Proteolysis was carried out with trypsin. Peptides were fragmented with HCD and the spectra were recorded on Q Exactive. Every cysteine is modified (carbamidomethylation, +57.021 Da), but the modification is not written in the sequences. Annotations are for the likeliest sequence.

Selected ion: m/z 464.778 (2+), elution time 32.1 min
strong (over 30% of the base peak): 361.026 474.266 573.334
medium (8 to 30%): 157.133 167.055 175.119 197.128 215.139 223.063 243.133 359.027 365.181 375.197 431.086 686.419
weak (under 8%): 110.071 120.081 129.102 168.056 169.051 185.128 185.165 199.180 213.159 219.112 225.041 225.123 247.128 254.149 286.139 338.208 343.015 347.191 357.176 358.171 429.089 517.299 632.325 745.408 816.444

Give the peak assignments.
175.119 = y1; 215.139 = a2; 225.123 = b2-H2O; 243.133 = b2; 338.208 = b3-H2O; 358.171 = y3-NH3; 375.197 = y3; 474.266 = y4; 573.334 = y5; 686.419 = y6

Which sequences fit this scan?
ELLVVAER
Confidence in the match: almost certain, 99%